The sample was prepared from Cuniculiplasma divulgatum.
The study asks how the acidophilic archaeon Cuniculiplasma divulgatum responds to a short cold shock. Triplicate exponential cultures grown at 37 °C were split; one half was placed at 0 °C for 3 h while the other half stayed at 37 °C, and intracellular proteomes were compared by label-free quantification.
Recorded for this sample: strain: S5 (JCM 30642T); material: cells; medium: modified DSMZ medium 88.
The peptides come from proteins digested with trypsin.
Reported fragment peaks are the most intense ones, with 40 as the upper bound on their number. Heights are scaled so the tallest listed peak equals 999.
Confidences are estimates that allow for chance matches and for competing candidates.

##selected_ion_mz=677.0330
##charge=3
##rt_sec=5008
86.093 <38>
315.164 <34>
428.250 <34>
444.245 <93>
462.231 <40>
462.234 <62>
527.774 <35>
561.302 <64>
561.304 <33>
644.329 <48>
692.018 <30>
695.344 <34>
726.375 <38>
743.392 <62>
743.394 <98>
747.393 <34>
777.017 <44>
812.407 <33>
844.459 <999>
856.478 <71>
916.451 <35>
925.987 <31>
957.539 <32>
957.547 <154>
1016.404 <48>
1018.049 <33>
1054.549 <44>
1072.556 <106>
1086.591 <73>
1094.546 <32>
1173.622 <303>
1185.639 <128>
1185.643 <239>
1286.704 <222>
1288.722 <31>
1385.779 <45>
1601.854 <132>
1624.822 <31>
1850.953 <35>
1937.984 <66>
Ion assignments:
462.234	y3 +WEK
561.304	y4 +V
747.393	y6 +SV
844.459	y7 +P
957.539	y8 +L
1086.591	y9 +E
1173.622	y10 +S
1286.704	y11 +L
1385.779	y12 +V
1601.854	y14 +TD
315.164	b3 +ISN
428.250	b4 +I
644.329	b6 +TD
743.394	b7 +V
856.478	b8 +L
1072.556	b10 +SE
1185.639	b11 +L
726.375	b7-NH3
1054.549	b10-H2O
Possible identities: {"ISNITDVLSELPSVVWEK": 0.99}
PTMs: none; Monoisotopic mass: 2028.0779 Da; Precursor error: -0.4 ppm; Share of listed intensity explained: 68%; Bond coverage: 11 of 17; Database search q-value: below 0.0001; Protein: FeS assembly protein SufD (CPM_0642, A0A1N5TRT7); Protein positions: 92-109; Protein's organism: Cuniculiplasma divulgatum; Residues the ladder does not order: I1-N3, T5-D6, S13-V14, W16-K18